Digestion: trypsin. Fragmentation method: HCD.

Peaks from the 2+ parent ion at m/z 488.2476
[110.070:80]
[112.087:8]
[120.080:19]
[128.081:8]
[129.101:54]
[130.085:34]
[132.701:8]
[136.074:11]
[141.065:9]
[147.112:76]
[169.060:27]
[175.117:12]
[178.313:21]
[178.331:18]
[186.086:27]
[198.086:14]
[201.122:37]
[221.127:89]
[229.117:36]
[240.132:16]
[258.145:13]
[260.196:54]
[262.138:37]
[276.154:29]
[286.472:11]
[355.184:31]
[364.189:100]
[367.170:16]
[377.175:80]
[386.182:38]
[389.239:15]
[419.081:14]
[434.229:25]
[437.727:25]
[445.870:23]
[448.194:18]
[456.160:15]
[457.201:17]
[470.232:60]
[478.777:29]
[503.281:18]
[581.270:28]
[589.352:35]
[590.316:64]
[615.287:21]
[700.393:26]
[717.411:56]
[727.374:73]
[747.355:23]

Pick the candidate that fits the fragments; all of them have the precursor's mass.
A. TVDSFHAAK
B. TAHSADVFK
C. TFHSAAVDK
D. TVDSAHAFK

Pick C, TFHSAAVDK.

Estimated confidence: high, 99%
Marked peaks:
364.189,y7^2+
221.127,a2
110.070,H immonium
147.112,y1
727.374,y7
590.316,y6
129.101,y1-18
386.182,b3
262.138,y2
130.085,y1-17
355.184,y7-18^2+
437.727,y8^2+
615.287,b6
120.080,F immonium
503.281,y5
367.170,int. HSAA